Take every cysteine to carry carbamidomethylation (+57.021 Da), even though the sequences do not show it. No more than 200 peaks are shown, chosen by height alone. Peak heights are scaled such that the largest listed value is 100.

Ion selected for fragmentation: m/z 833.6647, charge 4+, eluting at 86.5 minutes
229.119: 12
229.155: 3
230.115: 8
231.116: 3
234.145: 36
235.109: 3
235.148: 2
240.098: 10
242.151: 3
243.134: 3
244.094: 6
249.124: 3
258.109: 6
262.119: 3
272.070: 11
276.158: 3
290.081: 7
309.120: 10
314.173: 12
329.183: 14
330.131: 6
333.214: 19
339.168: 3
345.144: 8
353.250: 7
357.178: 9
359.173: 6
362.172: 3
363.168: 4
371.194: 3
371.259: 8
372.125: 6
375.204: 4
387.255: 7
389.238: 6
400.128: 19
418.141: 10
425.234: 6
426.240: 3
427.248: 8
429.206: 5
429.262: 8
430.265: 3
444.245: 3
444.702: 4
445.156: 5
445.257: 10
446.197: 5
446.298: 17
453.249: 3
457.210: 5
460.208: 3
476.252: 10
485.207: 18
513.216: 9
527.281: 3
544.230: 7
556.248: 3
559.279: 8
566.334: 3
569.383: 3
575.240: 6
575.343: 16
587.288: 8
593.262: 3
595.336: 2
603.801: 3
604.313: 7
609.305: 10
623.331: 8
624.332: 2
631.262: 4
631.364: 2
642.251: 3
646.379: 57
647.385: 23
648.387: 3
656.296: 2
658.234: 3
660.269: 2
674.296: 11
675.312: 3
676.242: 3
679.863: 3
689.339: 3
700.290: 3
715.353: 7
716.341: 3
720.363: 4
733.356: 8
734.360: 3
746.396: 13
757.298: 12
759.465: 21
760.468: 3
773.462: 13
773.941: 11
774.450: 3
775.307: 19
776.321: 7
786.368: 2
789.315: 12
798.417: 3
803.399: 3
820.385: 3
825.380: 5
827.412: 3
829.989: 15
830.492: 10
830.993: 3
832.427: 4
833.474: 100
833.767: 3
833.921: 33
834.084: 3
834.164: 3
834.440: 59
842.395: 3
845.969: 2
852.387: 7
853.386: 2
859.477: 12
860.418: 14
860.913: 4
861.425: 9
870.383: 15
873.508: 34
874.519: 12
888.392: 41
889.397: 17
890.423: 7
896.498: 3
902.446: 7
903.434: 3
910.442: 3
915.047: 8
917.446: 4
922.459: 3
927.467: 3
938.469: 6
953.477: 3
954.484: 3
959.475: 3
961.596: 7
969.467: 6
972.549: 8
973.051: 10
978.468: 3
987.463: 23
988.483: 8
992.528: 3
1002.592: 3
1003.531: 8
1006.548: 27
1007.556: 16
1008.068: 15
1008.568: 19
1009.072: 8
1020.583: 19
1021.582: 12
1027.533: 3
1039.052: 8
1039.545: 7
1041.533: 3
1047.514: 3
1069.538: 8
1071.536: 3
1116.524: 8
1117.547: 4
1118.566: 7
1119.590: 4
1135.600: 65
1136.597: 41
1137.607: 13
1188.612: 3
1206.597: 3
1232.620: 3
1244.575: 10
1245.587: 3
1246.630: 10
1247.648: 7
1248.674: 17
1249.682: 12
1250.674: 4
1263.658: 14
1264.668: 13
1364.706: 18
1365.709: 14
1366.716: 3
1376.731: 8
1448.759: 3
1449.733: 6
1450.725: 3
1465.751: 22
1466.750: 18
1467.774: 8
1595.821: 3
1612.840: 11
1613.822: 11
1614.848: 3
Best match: VDVDDSSGIVEQFTNLFTTQDFNIAELVSK (0.99)
Elemental formula: C147H227N35O53 | Monoisotopic mass: 3330.6143 Da | Intensity explained: 49% | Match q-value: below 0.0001 | Protein: Glycine cleavage system transcriptional repressor (GPY51_01095, A0A6L9JIC1) | Species: Photorhabdus laumondii | Neutral mass: 3330.630 Da | Stretches of unproven order: V1-V3, S7-G8, F13-L16, S29-K30
Labelled peaks:
1135.60  y10
646.38  y6
888.39  b9
1136.60  y10 13C
234.15  y2
873.51  y8
987.46  b10
647.39  y6 13C
1465.75  y13
759.47  y7
1020.58  y9
333.21  y3
775.31  b8
1466.75  y13 13C
1364.71  y12
446.30  y4
889.40  b9 13C
575.34  y5
870.38  b9-H2O
1263.66  y11
1365.71  y12 13C
329.18  TNL internal
1264.67  y11 13C
1137.61  y10 13C2
229.12  VE internal
757.30  b8-H2O
314.17  b3
874.52  y8 13C
1021.58  y9 13C
1612.84  y14
1613.82  y14 13C
1246.63  y11-NH3
476.25  FTNL internal
1244.58  b12
240.10  EQ-H2O internal
357.18  VEQ internal
988.48  b10 13C
429.26  y4-NH3
623.33  y11-H2O^2
230.12  TQ internal
1467.77  y13 13C2
1003.53  y9-NH3
345.14  TQD internal
1116.52  b11
544.23  b5
1118.57  y10-NH3
776.32  b8 13C
1247.65  y11-NH3 13C
969.47  b10-H2O
244.09  QD internal
258.11  EQ internal
330.13  DVD internal
445.16  DVDD internal
429.21  b4
375.20  NLF internal
363.17  FTN internal
631.26  b6
231.12  FT-H2O internal
1366.72  y12 13C2
1448.76  y13-NH3
249.12  FT internal
1595.82  y14-NH3
1614.85  y14 13C2
262.12  FN internal
959.48  a10
1245.59  b12 13C
648.39  y6 13C2
243.13  EL internal
430.27  y4-NH3 13C
339.17  VEQ-H2O internal
798.42  y14-NH3^2
760.47  y7 13C
700.29  b7-H2O
235.15  y2 13C

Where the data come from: The biological source of the sample is Photorhabdus laumondii. For digestion, trypsin was used. For these measurements the instrument was Q Exactive.